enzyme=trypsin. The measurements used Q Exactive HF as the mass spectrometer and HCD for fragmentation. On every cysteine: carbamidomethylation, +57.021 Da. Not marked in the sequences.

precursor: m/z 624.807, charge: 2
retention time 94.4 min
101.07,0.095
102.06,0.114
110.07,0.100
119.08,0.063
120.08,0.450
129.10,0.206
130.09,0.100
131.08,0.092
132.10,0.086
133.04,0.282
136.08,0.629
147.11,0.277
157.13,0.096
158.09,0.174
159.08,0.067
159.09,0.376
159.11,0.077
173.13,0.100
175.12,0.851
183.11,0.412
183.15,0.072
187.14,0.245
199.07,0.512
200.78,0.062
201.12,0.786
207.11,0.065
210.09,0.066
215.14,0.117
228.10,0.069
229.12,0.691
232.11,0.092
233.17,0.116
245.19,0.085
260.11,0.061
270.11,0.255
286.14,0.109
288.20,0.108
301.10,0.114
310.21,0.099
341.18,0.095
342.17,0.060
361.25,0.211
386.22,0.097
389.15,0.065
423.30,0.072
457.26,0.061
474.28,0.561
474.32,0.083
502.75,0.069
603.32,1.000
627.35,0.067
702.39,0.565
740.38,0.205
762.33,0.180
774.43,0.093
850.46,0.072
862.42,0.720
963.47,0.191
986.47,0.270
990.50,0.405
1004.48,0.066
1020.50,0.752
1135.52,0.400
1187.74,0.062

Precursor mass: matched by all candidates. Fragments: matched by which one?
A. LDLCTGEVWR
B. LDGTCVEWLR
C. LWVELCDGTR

LDGTCVEWLR, choice B.

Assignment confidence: very strong, 99%
Ion assignments: 175.12: y1, 288.20: y2, 474.28: y3, 603.32: y4, 702.39: y5, 862.42: y6, 963.47: y7, 1020.50: y8, 1135.52: y9, 229.12: b2, 286.14: b3, 158.09: y1-NH3, 457.26: y3-NH3, 201.12: a2, 131.08: int(GT-CO), 159.08: int(GT), 232.11: int(CV-CO), 260.11: int(CV), 389.15: int(CVE), 102.06: Imm-E, 133.04: Imm-C(cam), 159.09: Imm-W